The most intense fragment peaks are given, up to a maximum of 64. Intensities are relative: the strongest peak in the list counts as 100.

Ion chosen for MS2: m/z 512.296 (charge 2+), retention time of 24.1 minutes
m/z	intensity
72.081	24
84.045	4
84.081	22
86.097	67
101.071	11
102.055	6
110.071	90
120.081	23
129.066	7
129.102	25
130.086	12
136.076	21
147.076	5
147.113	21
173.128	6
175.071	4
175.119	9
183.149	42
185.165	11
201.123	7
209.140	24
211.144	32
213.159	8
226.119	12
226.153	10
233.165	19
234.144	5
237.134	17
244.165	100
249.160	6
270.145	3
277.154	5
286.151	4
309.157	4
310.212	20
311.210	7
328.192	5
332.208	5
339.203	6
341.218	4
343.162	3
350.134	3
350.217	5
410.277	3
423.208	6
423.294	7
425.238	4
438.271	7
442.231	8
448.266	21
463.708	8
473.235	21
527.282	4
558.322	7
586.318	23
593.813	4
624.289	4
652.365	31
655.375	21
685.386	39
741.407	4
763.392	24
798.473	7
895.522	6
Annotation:
244.17	y2
86.10	Imm-L/I
685.39	y7
129.10	y1-18
72.08	Imm-V
586.32	y6
84.08	Imm-K-17
147.11	y1
473.24	y5
448.27	y9^2
310.21	internal PIV
226.12	b3
130.09	y1-17
101.07	a2
226.15	y2-18
438.27	b5
798.47	y8
129.07	b2
423.29	internal PIVL
311.21	a4
339.20	b4
895.52	y9
410.28	a5
343.16	internal LGGD
Interpretation: GAPIVLGGDPK
Confidence: 99%
Mods: none
Molecular formula: C46H78N12O14
Monoisotopic mass: 1022.5760 Da
Share of listed intensity explained: 49%
Cleavages seen: 7 of 10
Source protein: Actin-interacting protein 1 (NEZAVI_LOCUS8595, A0A9P0MNC7)
Protein positions: 18-28
Protein's organism: Nezara viridula
Neutral mass: 1022.577 Da
Order taken from the database: G1-A2, G7-D9

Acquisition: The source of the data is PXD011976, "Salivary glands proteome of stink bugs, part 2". The sample is from Nezara viridula. Recorded for this sample: material: salivary glands; sex and stage: mature female; extract: soluble protein extract, trypsin digest. Proteins were cut into peptides with trypsin. The instrument in this experiment was Q Exactive Plus.